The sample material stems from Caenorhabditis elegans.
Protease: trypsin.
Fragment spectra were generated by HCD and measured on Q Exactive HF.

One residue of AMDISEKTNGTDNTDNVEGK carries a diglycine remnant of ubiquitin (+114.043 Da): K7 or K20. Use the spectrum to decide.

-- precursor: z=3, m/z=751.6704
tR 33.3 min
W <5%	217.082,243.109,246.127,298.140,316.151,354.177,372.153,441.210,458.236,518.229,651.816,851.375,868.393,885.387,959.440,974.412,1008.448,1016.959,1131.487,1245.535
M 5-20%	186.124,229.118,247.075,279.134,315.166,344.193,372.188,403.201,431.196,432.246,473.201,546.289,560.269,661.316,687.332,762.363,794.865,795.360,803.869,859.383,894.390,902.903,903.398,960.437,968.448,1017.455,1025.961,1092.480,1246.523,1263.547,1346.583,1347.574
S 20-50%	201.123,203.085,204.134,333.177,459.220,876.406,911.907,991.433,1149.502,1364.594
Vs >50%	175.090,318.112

Localized to K7: AMDISEK[GG]TNGTDNTDNVEGK. y2 at 204.134, y3 at 333.177 and y11 at 1149.502 can be matched with the modification on K7, but not with it on K20.

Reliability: 99%
Peaks accounted for: 175.090 is a2, 186.124 is y2-18, 201.123 is internal IS, 203.085 is b2, 204.134 is y2, 217.082 is internal SE, 229.118 is internal DI, 247.075 is internal MD, 315.166 is y3-18, 316.151 is y3-17, 318.112 is b3, 333.177 is y3, 344.193 is internal K[GG]T, 354.177 is internal EK[GG]-18, 372.188 is internal EK[GG], 403.201 is a4, 431.196 is b4, 432.246 is y4, 441.210 is internal SEK[GG]-18, 458.236 is internal K[GG]TN, 459.220 is internal SEK[GG], 518.229 is b5, 546.289 is y5, 560.269 is internal SEK[GG]T, 661.316 is y6, 762.363 is y7, 794.865 is y14-18^2, 795.360 is y14-17^2, 803.869 is y14^2, 859.383 is y8-17, 868.393 is y15^2, 876.406 is y8, 902.903 is y16-18^2, 903.398 is y16-17^2, 911.907 is y16^2, 959.440 is y17-18^2, 968.448 is y17^2, 974.412 is y9-17, 991.433 is y9, 1016.959 is y18-18^2, 1017.455 is y18-17^2, 1025.961 is y18^2, 1092.480 is y10, 1131.487 is y11-18, 1149.502 is y11, 1245.535 is b11-17, 1246.523 is y12-17, 1263.547 is y12, 1346.583 is y13-18, 1347.574 is y13-17, 1364.594 is y13